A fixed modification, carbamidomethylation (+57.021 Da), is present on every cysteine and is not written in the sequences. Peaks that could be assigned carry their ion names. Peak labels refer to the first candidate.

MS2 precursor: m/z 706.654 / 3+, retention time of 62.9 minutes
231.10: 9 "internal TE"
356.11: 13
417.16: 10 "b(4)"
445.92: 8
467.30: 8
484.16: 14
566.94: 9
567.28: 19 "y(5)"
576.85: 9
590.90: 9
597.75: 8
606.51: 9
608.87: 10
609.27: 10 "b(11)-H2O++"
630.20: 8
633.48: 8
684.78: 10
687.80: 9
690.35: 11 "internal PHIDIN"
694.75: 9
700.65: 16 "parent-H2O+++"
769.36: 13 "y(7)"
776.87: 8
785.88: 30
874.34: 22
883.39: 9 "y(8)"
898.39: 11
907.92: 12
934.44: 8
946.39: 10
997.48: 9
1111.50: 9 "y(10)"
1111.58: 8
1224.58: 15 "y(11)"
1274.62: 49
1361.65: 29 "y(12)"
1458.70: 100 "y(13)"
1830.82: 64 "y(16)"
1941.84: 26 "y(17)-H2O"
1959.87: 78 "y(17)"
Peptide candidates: {"GTEEDQPHIDINMAGFSEK": "confident"}
Modifications: none; Formula: C89H136N24O34S; Calculated monoisotopic mass: 2116.9371 Da; Explained intensity: 57%; Bonds covered: 10 of 18; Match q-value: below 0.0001; Protein match: Plastin-3 (pls3, A0A8D0AUY4); Residues: 316-334

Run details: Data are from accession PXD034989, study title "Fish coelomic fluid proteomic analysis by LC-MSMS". Proteins were subjected to digestion with trypsin. Measured on timsTOF Pro.